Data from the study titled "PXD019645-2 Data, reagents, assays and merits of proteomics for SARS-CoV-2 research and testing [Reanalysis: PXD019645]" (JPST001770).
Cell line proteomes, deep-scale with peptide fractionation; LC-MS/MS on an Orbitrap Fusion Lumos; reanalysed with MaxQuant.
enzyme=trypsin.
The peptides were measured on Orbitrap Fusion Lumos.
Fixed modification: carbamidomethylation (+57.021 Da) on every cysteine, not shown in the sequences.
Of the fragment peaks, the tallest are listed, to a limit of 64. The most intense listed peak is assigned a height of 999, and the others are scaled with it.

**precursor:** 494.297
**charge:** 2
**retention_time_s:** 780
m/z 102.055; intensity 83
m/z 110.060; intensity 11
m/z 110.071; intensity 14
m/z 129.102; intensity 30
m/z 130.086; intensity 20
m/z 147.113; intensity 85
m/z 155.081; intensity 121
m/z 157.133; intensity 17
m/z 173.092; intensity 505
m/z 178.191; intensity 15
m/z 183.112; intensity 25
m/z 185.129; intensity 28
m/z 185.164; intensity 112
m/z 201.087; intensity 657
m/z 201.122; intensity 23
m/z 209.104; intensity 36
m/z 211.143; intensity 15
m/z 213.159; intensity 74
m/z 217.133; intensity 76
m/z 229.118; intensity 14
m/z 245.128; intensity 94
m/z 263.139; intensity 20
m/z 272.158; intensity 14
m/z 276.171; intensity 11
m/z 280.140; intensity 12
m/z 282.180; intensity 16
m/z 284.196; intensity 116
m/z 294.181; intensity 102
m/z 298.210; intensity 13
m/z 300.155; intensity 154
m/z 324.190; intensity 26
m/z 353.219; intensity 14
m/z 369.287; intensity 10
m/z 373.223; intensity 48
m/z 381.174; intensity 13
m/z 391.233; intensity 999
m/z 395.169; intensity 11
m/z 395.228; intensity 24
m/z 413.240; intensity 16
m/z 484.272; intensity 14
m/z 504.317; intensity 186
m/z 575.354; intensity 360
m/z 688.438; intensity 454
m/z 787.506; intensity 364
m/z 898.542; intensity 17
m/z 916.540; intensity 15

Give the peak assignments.
147.113 [y1+], 294.181 [y2+], 391.233 [y3+], 504.317 [y4+], 575.354 [y5+], 688.438 [y6+], 787.506 [y7+], 916.540 [y8+], 201.087 [b2+], 300.155 [b3+], 413.240 [b4+], 484.272 [b5+], 129.102 [y1-H2O+], 130.086 [y1-NH3+], 276.171 [y2-H2O+], 373.223 [y3-H2O+], 898.542 [y8-H2O+], 395.228 [b4-H2O+], 173.092 [a2+], 272.158 [a3+], 157.133 [internal LA-CO], 185.129 [internal LA], 185.164 [internal VL-CO], 201.122 [internal EV-CO], 211.143 [internal LP], 213.159 [internal VL], 217.133 [internal PF-CO], 229.118 [internal EV], 245.128 [internal PF], 282.180 [internal ALP], 284.196 [internal VLA], 298.210 [internal LAL], 102.055 [Imm-E]

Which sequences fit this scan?
AEVLALPFK, high

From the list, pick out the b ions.
b2, b3, b4 and b5.